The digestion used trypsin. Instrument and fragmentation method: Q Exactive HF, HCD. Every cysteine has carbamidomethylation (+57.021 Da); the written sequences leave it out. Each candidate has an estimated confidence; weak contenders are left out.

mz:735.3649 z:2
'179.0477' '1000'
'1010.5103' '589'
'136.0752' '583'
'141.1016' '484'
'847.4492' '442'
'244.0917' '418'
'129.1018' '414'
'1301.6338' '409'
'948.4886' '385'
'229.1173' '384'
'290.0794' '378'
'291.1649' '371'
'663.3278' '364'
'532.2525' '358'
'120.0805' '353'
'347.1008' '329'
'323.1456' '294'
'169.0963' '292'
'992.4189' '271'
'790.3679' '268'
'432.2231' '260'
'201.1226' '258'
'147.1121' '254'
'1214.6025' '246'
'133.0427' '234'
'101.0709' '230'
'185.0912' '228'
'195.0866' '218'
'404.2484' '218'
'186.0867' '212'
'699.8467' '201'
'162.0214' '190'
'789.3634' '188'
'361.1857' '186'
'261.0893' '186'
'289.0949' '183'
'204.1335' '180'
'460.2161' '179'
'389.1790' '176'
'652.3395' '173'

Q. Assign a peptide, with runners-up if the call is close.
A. APSGFYIASGDISGK - 0.99

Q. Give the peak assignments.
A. y1 (147.1121), y2 (204.1335), y3 (291.1649), y4 (404.2484), y7 (663.3278), y9 (847.4492), y10 (1010.5103), y12 (1214.6025), y13 (1301.6338), y14++ (699.8467), b2 (169.0963), b5 (460.2161), y1-H2O (129.1018), a2 (141.1016), a5 (432.2231), int. PS (185.0912), int. IS (201.1226), int. DI (229.1173), int. PSGF (389.1790), Imm-F (120.0805), Imm-Y (136.0752)

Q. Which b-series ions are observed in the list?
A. b2 and b5.